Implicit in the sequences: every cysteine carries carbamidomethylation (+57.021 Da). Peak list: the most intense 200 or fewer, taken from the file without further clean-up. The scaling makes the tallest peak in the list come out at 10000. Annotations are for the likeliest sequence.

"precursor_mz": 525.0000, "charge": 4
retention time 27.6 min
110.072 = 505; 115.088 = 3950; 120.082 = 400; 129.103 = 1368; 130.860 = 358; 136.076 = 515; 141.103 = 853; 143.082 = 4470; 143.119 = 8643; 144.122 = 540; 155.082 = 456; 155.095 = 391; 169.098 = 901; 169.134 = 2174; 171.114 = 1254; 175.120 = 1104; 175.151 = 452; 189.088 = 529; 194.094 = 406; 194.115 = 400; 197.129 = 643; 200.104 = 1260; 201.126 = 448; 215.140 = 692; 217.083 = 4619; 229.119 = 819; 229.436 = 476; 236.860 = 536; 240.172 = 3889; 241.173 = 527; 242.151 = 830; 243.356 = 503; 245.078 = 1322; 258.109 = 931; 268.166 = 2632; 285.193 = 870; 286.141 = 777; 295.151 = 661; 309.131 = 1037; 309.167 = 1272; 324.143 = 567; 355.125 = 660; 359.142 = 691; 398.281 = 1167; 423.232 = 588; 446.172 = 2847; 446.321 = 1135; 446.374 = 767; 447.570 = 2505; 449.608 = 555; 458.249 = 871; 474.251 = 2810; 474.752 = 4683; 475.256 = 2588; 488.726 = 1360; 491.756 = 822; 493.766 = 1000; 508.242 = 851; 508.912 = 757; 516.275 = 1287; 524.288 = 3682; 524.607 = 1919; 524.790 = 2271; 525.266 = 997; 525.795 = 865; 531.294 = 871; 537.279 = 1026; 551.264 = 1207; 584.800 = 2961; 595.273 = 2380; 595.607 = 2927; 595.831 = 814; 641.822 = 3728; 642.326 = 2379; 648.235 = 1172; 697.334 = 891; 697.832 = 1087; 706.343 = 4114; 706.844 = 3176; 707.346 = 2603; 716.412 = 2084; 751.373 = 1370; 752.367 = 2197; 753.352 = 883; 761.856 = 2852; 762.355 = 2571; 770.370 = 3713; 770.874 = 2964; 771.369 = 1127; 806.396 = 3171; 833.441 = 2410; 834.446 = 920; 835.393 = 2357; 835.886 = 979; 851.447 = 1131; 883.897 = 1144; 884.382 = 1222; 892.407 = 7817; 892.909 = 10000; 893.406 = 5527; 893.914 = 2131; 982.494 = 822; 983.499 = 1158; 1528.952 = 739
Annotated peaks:
ion	m/z
y1	175.120
y4	531.294
y6	716.412
y7++	423.232
y8++	491.756
y9++	584.800
y10++	641.822
y11++	706.343
y12++	770.370
y14++	892.407
y14+++	595.273
b2	143.082
b3	200.104
y11-H2O++	697.334
y11-NH3++	697.832
y12-NH3++	761.856
y14-NH3++	883.897
a2	115.088
internal AGI	242.151
internal GID	286.141
immonium H	110.072
y14+++ 13C	595.607
y10++ 13C	642.326
y11++ 13C	706.844
y11++ 13C2	707.346
y12-NH3++ 13C	762.355
y12++ 13C	770.874
y12++ 13C2	771.369
y14++ 13C	892.909
y14++ 13C2	893.406
y14++ 13C3	893.914
Candidate sequences: {"AAGIDEQENWHEGKENIR picked at isotope +1": "85%"}
Mods: none | Chemical formula: C88H134N28O32 | Matched intensity: 45% | Species: Homo sapiens | Observed mass: 2095.971 Da (M+1 peak) | Residues whose order the peaks leave open: D5-E6, G13-K14, E15-I17

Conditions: The analysed material came from Homo sapiens. The proteins had been digested by trypsin. Peptide fragmentation: HCD.